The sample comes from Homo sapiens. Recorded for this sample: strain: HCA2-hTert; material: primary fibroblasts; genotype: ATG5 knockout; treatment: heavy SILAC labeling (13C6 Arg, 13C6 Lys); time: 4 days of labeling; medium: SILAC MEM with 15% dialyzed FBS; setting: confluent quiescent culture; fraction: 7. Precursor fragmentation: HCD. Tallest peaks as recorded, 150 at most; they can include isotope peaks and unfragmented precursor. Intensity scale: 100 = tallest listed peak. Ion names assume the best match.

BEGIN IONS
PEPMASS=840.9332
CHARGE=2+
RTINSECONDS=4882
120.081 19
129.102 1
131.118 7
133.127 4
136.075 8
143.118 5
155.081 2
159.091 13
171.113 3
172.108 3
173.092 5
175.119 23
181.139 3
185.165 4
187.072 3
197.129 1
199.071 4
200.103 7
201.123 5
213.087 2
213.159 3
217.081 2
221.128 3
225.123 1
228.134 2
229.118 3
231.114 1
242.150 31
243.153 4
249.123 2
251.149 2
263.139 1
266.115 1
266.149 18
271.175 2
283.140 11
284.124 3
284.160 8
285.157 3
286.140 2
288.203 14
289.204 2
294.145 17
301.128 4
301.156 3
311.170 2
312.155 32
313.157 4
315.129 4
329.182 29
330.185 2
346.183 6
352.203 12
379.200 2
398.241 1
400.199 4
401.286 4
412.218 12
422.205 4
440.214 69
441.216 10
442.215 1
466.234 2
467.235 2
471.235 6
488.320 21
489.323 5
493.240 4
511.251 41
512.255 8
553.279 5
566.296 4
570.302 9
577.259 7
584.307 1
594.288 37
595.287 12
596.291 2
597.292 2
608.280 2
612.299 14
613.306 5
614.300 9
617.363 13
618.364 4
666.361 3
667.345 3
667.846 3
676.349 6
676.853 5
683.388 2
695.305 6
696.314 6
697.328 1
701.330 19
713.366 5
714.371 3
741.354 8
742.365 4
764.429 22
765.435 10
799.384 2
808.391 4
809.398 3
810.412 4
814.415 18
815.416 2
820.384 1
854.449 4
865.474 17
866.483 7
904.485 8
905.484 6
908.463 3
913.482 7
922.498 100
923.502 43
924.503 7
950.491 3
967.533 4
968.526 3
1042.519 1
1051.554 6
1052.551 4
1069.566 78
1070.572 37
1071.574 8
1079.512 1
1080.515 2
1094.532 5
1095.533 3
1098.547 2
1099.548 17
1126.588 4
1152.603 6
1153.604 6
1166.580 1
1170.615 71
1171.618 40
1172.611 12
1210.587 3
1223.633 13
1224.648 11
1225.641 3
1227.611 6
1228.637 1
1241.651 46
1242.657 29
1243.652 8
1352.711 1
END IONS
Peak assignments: 175.119 y1+ | 288.203 y2+ | 401.286 y3+ | 488.320 y4+ | 617.363 y5+ | 764.429 y6+ | 865.474 y7+ | 922.498 y8+ | 1069.566 y9+ | 1170.615 y10+ | 1241.651 y11+ | 199.071 b2+ | 312.155 b3+ | 440.214 b4+ | 511.251 b5+ | 612.299 b6+ | 271.175 y2-NH3+ | 904.485 y8-H2O+ | 1051.554 y9-H2O+ | 1152.603 y10-H2O+ | 1223.633 y11-H2O+ | 676.349 y12-H2O++ | 294.145 b3-H2O+ | 422.205 b4-H2O+ | 493.240 b5-H2O+ | 594.288 b6-H2O+ | 741.354 b7-H2O+ | 284.160 a3+ | 412.218 a4+ | 584.307 a6+ | 155.081 int. AT-H2O | 172.108 int. QA-CO | 173.092 int. AT | 200.103 int. QA | 201.123 int. SL | 217.081 int. ES | 221.128 int. TF-CO | 231.114 int. TF-H2O | 242.150 int. LQ | 249.123 int. TF | 311.170 int. SLQ-H2O | 329.182 int. SLQ | 120.081 imm(F) | 243.153 int. LQ M+1 | 289.204 y2+ M+1 | 313.157 b3+ M+1 | 330.185 int. SLQ M+1 | 441.216 b4+ M+1 | 442.215 b4+ M+2 | 489.323 y4+ M+1 | 512.255 b5+ M+1 | 595.287 b6-H2O+ M+1 | 596.291 b6-H2O+ M+2 | 613.306 b6+ M+1 | 618.364 y5+ M+1 | 676.853 y12-H2O++ M+1 | 765.435 y6+ M+1 | 866.483 y7+ M+1 | 905.484 y8-H2O+ M+1 | 923.502 y8+ M+1 | 924.503 y8+ M+2 | 1052.551 y9-H2O+ M+1 | 1070.572 y9+ M+1 | 1071.574 y9+ M+2 | 1153.604 y10-H2O+ M+1 | 1171.618 y10+ M+1 | 1172.611 y10+ M+2 | 1242.657 y11+ M+1 | 1243.652 y11+ M+2
Leading candidate: [Gln->pyro-Glu]-QSLQATFGTFESILR
Confidence: 99%
PTMs: cyclisation to pyroglutamate on the N-terminus
Explained intensity: 75%
Bonds covered: 13 of 14
Measured neutral mass: 1679.852 Da
Order not fixed by the main ion series: Q1-S2